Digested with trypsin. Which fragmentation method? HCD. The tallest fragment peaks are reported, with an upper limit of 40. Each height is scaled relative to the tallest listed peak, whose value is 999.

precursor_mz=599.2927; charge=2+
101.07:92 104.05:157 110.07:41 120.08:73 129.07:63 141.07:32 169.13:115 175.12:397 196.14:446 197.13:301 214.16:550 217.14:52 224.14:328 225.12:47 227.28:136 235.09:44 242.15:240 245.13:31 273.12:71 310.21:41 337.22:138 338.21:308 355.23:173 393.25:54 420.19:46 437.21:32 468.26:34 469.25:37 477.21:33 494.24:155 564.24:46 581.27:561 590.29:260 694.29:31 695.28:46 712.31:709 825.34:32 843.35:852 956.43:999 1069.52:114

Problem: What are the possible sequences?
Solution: {"QLLMMSGFDR": 0.99}

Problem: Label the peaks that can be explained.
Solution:
175.12	y1 +R
437.21	y3 +FD
494.24	y4 +G
581.27	y5 +S
712.31	y6 +M
843.35	y7 +M
956.43	y8 +L
1069.52	y9 +L
242.15	b2 +QL
355.23	b3 +L
273.12	y2-NH3
420.19	y3-NH3
477.21	y4-NH3
564.24	y5-NH3
694.29	y6-H2O
695.28	y6-NH3
825.34	y7-H2O
224.14	b2-H2O
225.12	b2-NH3
337.22	b3-H2O
338.21	b3-NH3
468.26	b4-H2O
469.25	b4-NH3
101.07	a1
214.16	a2
590.29	parent-H2O(2+)
217.14	LM-CO internal
245.13	LM internal
104.05	immonium M
120.08	immonium F

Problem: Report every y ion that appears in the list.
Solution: y1, y3, y4, y5, y6, y7, y8 and y9.

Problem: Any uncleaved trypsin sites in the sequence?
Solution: Zero missed sites.

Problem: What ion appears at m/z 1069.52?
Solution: m/z 1069.52: y9, the last 9 residues (LLMMSGFDR), charge 1+.